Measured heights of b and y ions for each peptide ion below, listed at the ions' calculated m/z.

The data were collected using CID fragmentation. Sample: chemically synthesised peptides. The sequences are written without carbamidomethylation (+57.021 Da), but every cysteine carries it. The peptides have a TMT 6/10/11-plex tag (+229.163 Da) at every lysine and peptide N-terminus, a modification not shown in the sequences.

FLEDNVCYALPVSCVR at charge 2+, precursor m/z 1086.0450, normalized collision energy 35
377.239 17 b1
434.218 2 y3
490.323 15 b2
521.250 7 y4
619.365 24 b3
620.318 7 y5
662.331 3 y11++
717.371 99 y6
719.352 2 y12++
734.392 100 b4
830.455 28 y7
848.435 37 b5
901.492 26 y8
947.504 33 b6
1064.556 24 y9
1107.534 21 b7
1224.586 49 y10
1270.598 25 b8
1323.655 19 y11
1341.635 54 b9
1437.698 99 y12
1454.719 62 b10
1552.725 24 y13
1650.840 4 b12
1681.767 16 y14
1794.851 16 y15
1996.971 5 b15

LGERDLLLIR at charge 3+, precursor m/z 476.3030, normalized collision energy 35
175.119 26 y1
288.203 5 y2
343.254 36 b1
400.276 5 b2
401.287 100 y3
449.795 51 y7++
457.269 8 b6++
513.811 23 b7++
514.371 37 y4
529.318 31 b3
542.827 12 y9++
570.353 92 b8++
626.895 59 b9++
627.455 83 y5
685.419 3 b4
742.482 17 y6
1026.615 1 b7
1027.626 1 y8
1139.699 5 b8

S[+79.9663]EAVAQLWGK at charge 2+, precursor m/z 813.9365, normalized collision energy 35
376.276 19 y1
397.169 15 b1
433.297 57 y2
526.211 11 b2
597.248 28 b3
615.856 5 y9++
619.377 76 y3
696.317 72 b4
732.461 51 y4
767.354 42 b5
860.519 34 y5
895.412 36 b6
931.556 100 y6
1008.496 31 b7
1030.625 37 y7
1101.662 31 y8
1194.576 19 b8
1230.704 25 y9
1251.597 6 b9

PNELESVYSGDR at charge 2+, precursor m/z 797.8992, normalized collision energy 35
290.146 2 y2
347.167 4 y3
434.199 9 y4
441.266 20 b2
570.308 78 b3
597.263 21 y5
683.393 39 b4
696.331 12 y6
783.363 91 y7
812.435 73 b5
899.467 46 b6
912.406 29 y8
998.536 55 b7
1025.490 74 y9
1154.532 13 y10
1161.599 45 b8
1248.631 15 b9
1268.575 13 y11
1305.652 7 b10
1420.679 100 b11

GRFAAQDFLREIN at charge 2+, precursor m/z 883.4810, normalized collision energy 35
443.293 2 b2
488.264 5 b7++
561.798 1 b8++
590.361 1 b3
618.340 3 b9++
644.373 3 y5
661.398 1 b4
696.391 17 b10++
732.435 3 b5
740.389 2 y12++
760.912 47 b11++
791.441 51 y6
817.454 61 b12++
860.494 8 b6
906.468 2 y7
975.521 100 b7
1105.564 2 y9
1122.589 2 b8
1176.601 1 y10
1235.673 2 b9
1323.669 3 y11

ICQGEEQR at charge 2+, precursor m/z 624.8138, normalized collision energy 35
303.178 62 y2
343.254 16 b1
432.220 17 y3
503.285 12 b2
561.263 5 y4
618.284 9 y5
631.344 6 b3
688.365 7 b4
746.343 5 y6
817.408 53 b5
906.373 33 y7
946.450 100 b6
1074.509 18 b7

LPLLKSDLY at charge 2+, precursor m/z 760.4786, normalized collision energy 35
343.254 45 b1
512.370 12 b5++
553.391 3 b3
555.886 5 b6++
589.355 5 y8++
613.400 100 b7++
666.475 5 b4
669.942 41 b8++
854.482 9 y5
967.566 5 y6
1080.650 2 y7
1177.703 88 y8

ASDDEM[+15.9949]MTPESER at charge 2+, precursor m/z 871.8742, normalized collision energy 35
301.207 6 b1
388.239 7 b2
391.194 21 y3
503.266 65 b3
520.236 1 y4
617.289 29 y5
618.293 100 b4
620.745 5 y10++
718.337 11 y6
747.336 24 b5
849.377 2 y7
996.412 12 y8
1025.412 9 b7
1125.455 34 y9
1126.459 37 b8
1223.512 4 b9
1240.482 26 y10
1352.555 10 b10
1355.509 2 y11
1442.541 5 y12
1568.629 6 b12

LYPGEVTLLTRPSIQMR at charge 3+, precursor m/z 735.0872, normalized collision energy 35
306.159 1 y2
343.254 24 b1
366.197 1 y6++
434.218 2 y3
506.318 36 b2
547.302 2 y4
603.370 1 b3
607.856 2 y10++
634.334 3 y5
660.392 6 b4
707.914 23 y12++
772.435 2 y13++
789.434 34 b5
800.946 8 y14++
828.980 6 b13++
849.472 100 y15++
885.522 10 b14++
887.488 2 y7
888.503 10 b6
931.004 79 y16++
949.551 33 b15++
988.536 7 y8
989.551 11 b7
1015.071 19 b16++
1102.635 7 b8
1215.719 3 b9
1315.751 1 y11
1316.766 1 b10

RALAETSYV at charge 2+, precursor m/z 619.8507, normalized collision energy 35
281.150 10 y2
321.218 3 b4++
386.271 29 b1
436.264 9 b6++
457.308 8 b2
469.229 1 y4
479.780 35 b7++
561.311 100 b8++
570.393 81 b3
598.272 16 y5
641.430 5 b4
770.472 10 b5
853.430 3 y8
871.520 6 b6
958.552 20 b7
1121.615 5 b8